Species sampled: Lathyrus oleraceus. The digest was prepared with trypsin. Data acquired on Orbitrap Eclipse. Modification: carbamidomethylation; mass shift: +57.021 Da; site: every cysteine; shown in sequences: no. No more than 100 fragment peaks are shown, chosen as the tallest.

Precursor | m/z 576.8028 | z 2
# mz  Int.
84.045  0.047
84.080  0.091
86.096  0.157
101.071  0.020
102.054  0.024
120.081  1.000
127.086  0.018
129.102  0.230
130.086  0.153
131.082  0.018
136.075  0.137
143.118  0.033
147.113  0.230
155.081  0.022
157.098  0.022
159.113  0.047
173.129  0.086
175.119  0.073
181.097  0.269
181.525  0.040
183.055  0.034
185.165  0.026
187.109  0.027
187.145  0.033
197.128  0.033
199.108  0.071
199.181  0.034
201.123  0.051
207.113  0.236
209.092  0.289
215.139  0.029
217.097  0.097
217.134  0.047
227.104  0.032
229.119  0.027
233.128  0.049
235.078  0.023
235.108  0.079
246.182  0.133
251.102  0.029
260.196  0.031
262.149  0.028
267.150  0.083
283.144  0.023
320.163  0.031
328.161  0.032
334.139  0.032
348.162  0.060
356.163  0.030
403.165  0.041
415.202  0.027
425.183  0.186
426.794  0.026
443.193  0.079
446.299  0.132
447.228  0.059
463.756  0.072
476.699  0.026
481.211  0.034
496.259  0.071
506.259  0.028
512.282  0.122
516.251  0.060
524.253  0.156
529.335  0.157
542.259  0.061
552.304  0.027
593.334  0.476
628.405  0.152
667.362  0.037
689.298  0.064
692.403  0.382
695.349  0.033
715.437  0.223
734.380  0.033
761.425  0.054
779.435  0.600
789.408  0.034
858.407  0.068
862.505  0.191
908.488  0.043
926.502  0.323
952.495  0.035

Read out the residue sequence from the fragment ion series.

The 2+ precursor at m/z 576.8028 corresponds to a neutral mass of 1151.591 Da.

y ions: C-terminus first, starting mass water plus a proton (19.018):
y1 147.113: +128.095 = K
y2 246.182: +99.069 = V
y4 446.299: +200.117 = a gap that fits L/I + S, or T + V (order open)
y5 593.334: +147.035 = M(+15.99)
y6 692.403: +99.069 = V
y7 779.435: +87.032 = S
y8 926.502: +147.067 = F
Delta mass, final y ion to intact peptide (MH+): 226.10 = a gap that fits E + P (order open)

That gives [226.10]FSVM[Oxidation][200.117]VK; these steps do not settle the rest.

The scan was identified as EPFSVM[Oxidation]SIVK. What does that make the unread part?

226.10 = EP (calculated 226.095)
200.117 = SI (calculated 200.116)
Peptide mass: 1151.590 Da (calculated).

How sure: 99%
Fragment matches:
- Imm-E-H2O, 84.05
- Imm-K-NH3, 84.08
- Imm-L/I, 86.10
- a1, 102.05
- Imm-F, 120.08
- y1-H2O, 129.10
- y1-NH3, 130.09
- y1, 147.11
- int SV-CO, 159.11
- int SI-CO, 173.13
- int SV, 187.11
- a2, 199.11
- int SI, 201.12
- int FS-CO, 207.11
- b2-H2O, 209.09
- int FS-H2O, 217.10
- b2, 227.10
- int FS, 235.11
- y2, 246.18
- int M[Oxidation]SI, 348.16
- b3-H2O, 356.16
- b4-H2O, 443.19
- y4, 446.30
- int VM[Oxidation]SI, 447.23
- y8(2+), 463.76
- int FSVM[Oxidation], 481.21
- y9(2+), 512.28
- y5-CH4SO, 529.34
- b5-H2O, 542.26
- y5, 593.33
- y6-CH4SO, 628.41
- b6-H2O, 689.30
- y6, 692.40
- y7-CH4SO, 715.44
- y7-H2O, 761.43
- y7, 779.44
- y8-CH4SO, 862.51
- y8-H2O, 908.49
- y8, 926.50